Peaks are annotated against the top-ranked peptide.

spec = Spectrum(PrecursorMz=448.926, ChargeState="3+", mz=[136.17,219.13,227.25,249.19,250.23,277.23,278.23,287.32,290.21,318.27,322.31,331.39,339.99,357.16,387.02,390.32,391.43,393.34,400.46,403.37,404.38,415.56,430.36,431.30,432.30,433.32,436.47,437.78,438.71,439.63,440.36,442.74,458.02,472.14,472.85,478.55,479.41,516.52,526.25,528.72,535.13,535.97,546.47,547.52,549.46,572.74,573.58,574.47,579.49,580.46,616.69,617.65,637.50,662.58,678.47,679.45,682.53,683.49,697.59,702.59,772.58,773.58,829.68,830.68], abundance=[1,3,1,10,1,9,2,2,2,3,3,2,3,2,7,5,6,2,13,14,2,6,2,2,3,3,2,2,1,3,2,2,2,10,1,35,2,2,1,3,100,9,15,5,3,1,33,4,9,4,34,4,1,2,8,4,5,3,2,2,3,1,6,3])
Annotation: -
Proposed peptide: no reliable match

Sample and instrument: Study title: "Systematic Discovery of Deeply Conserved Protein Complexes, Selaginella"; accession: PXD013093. The sample comes from Selaginella moellendorffii. Conditions of this sample: run type: fraction series; material: green tissue; extract: native protein extract, size exclusion chromatography; fraction: SEC fraction 26. Enzymatic digestion was performed using trypsin. Run on Orbitrap Fusion Lumos. Fragment tolerance: 0.5 m/z.